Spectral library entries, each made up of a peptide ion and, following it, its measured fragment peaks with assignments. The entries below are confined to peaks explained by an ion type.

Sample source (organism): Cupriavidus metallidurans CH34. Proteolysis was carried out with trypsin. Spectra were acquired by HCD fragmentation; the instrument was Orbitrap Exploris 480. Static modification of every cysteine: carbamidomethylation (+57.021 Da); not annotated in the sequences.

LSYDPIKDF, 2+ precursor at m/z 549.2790
> mz 984.47 intensity 0.11 = y8
> mz 933.48 intensity 0.28 = b8 iso1
> mz 932.49 intensity 0.27 = b8
> mz 619.35 intensity 0.41 = y5
> mz 454.27 intensity 0.20 = int DPIK
> mz 409.21 intensity 0.34 = y3
> mz 367.69 intensity 0.11 = y6^2
> mz 339.24 intensity 0.22 = int PIK
> mz 310.18 intensity 0.10 = y5^2
> mz 201.12 intensity 0.68 = b2
> mz 173.13 intensity 0.46 = a2
> mz 136.08 intensity 1.00 = immonium Y
> mz 120.08 intensity 0.41 = immonium F
Estimated probability: 0.99